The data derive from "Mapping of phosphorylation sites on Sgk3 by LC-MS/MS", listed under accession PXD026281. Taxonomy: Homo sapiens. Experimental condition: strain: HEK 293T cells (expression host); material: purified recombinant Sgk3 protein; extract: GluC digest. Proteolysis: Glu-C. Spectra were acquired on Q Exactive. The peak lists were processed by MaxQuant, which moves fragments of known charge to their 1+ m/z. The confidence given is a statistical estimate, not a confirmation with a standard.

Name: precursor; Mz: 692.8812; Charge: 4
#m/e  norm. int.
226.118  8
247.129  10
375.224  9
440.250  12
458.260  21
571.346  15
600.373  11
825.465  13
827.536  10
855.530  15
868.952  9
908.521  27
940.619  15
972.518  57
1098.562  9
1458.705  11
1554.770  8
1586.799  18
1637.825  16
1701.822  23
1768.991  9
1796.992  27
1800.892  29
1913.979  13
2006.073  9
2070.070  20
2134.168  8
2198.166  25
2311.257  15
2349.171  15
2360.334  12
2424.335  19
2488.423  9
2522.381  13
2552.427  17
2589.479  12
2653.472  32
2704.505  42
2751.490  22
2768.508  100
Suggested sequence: DTKLIKGVIVDKDFSHPQM[Oxidation]PKKVE
Posterior probability: 99%
Theoretical neutral mass: 2767.4942 Da
Explained intensity: 83%
Bonds covered: 15 of 23
Source protein: T-complex protein 1 subunit epsilon (CCT5, P48643)
Position in protein: 221-244
Organism: Homo sapiens
Fragment assignments: internal-PQ = 226.118, y2 = 247.129, y3 = 375.224, b4-H2O = 440.250, b4 = 458.260, b5 = 571.346, y5 = 600.373, a8 = 827.536, b8 = 855.530, y8-CH4SO = 908.521, y8 = 972.518, y12 = 1458.705, y13 = 1586.799, y14-CH4SO = 1637.825, y14 = 1701.822, a16 = 1768.991, b16 = 1796.992, y15 = 1800.892, y16 = 1913.979, y18-CH4SO = 2006.073, y18 = 2070.070, y19-CH4SO = 2134.168, y19 = 2198.166, y20 = 2311.257, y21-CH4SO = 2360.334, y21 = 2424.335, y22-CH4SO = 2488.423, b22 = 2522.381, y22 = 2552.427, y23-CH4SO = 2589.479, y23 = 2653.472, precursor = 2768.508